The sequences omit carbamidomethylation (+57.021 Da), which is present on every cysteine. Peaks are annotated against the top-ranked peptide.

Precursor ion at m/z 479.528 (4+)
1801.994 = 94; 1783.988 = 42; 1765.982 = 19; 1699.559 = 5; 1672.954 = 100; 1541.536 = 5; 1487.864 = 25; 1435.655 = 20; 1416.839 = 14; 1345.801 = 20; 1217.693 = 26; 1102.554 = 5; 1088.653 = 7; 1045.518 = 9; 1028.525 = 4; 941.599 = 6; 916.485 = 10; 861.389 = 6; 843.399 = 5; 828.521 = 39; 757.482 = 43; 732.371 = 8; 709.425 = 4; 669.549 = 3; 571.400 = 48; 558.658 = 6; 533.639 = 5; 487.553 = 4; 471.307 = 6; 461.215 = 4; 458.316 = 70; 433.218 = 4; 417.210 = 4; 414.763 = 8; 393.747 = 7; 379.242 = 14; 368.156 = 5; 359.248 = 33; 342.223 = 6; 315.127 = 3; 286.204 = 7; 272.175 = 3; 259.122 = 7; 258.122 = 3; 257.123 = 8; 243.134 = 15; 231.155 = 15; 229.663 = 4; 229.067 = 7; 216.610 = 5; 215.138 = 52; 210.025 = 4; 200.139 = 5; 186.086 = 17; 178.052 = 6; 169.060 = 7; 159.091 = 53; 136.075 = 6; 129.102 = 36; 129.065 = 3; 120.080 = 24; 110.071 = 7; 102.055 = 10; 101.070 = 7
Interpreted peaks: 101.07: Imm-Q, 102.06: Imm-E, 120.08: Imm-F, 159.09: Imm-W, 186.09: internal GQ, 200.14: internal AK, 215.14: a2, 229.66: y4 2+, 231.16: y2, 243.13: b2, 257.12: internal GQA, 258.12: internal AW, 286.20: y5 2+, 315.13: internal EGQ, 342.22: y3-NH3, 359.25: y3, 379.24: y6 2+, 414.76: y7 2+, 458.32: y4, 471.31: y8 2+, 571.40: y5, 757.48: y6, 828.52: y7, 941.60: y8, 1345.80: y11, 1416.84: y12, 1487.86: y13, 1672.95: y15, 1783.99: y16-H2O, 1801.99: y16
Assignment: LEGQAAKEFIAWLVKGR-(-0.98), 0.99
Elemental formula: C89H143N25O22; Backbone bonds with an ion: 12 of 16; Measured neutral mass: 1914.083 Da; Stretches of unproven order: G3-Q4, K7-F9, G16-R17

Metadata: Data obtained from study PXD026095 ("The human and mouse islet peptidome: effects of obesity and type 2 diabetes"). The study's record names Homo sapiens and Mus musculus. Proteolytic digestion was not part of the sample preparation. The spectra were recorded on Q Exactive.